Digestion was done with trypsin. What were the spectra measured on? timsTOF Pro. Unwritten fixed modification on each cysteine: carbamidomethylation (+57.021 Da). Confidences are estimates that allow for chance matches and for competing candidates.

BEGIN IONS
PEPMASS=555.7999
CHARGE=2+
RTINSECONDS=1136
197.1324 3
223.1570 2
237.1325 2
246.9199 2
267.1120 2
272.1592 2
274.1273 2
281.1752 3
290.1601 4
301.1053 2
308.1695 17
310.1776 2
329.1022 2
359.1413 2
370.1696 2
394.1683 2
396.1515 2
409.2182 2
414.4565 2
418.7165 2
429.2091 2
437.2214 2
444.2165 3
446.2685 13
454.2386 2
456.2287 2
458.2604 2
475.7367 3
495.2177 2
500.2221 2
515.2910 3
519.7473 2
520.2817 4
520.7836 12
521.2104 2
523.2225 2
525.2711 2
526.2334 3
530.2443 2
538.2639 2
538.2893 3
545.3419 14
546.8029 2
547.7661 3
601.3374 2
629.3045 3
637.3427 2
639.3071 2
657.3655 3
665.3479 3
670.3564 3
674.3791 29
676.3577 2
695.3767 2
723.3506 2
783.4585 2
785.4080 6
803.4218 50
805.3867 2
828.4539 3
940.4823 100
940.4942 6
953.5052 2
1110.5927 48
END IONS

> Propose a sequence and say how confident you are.
AVHEEVGLTR [99%]

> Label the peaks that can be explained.
| m/z | ion |
|---|---|
| 237.1325 | int(VH) |
| 272.1592 | int(GLT) |
| 290.1601 | b(3)-H2O |
| 308.1695 | b(3) |
| 396.1515 | int(HEE) |
| 409.2182 | b(8)-H2O++ |
| 437.2214 | b(4) |
| 446.2685 | y(4) |
| 495.2177 | int(VHEE) |
| 520.2817 | y(9)++ |
| 545.3419 | y(5) |
| 546.8029 | precursor-H2O++ |
| 657.3655 | y(6)-NH3 |
| 674.3791 | y(6) |
| 785.4080 | y(7)-H2O |
| 803.4218 | y(7) |
| 940.4823 | y(8) |
| 1110.5927 | precursor |

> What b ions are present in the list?
b3 and b4.

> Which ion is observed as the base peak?
Assignment for m/z 940.4823: y(8), i.e. the last 8 residues (HEEVGLTR), charge 1+.

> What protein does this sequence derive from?
Integration host factor subunit alpha (ihfA, B8H546), residues 14 to 23.

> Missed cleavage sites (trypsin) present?
No site was missed.